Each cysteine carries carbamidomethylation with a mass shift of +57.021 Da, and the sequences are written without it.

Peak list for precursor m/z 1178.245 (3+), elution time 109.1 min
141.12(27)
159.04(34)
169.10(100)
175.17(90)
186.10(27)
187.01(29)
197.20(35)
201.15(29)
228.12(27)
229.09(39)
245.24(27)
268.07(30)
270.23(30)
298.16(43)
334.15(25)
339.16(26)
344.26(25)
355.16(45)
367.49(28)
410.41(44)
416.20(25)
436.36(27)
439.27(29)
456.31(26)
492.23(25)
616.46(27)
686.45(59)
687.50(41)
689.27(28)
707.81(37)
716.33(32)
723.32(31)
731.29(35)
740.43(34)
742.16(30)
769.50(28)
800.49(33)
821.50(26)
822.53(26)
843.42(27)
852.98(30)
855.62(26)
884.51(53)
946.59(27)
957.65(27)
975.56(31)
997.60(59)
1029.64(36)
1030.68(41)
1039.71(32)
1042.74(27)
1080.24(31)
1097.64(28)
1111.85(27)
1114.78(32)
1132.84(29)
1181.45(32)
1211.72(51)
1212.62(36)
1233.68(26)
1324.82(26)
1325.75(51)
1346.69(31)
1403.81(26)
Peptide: GGEGGNDTELREDDVVQPVAGILDVLDNYAFVR, probability 0.90
PTMs: none
Formula: C152H238N42O55
Theoretical neutral mass: 3531.7118 Da
Share of listed intensity explained: 22%
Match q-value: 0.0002
Organism: Mycolicibacterium smegmatis
Observed mass: 3531.713 Da
Residues whose order the peaks leave open: G1-E3, G4-D14, Q17-I22, D24-V25, N28-Y29, A30-V32
Peak assignments:
mz,ion
175.17,y1
492.23,y4
723.32,b14 2+
769.50,y6
822.53,b16 2+
884.51,y7
997.60,y8
1039.71,b21-H2O 2+
1097.64,y30 3+
1211.72,y10
1212.62,y10 iso1
1324.82,y11

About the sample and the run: The sample was taken from Mycolicibacterium smegmatis. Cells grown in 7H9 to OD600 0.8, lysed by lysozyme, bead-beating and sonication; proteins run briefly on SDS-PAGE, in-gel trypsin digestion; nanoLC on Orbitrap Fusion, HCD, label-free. Experimental condition: material: whole cells; medium: Middlebrook 7H9; time: mid-exponential phase (OD600 0.8); genotype: wild type. Protease: trypsin. What were the spectra measured on? Orbitrap Fusion. Fragment m/z values are accurate only to about 0.5.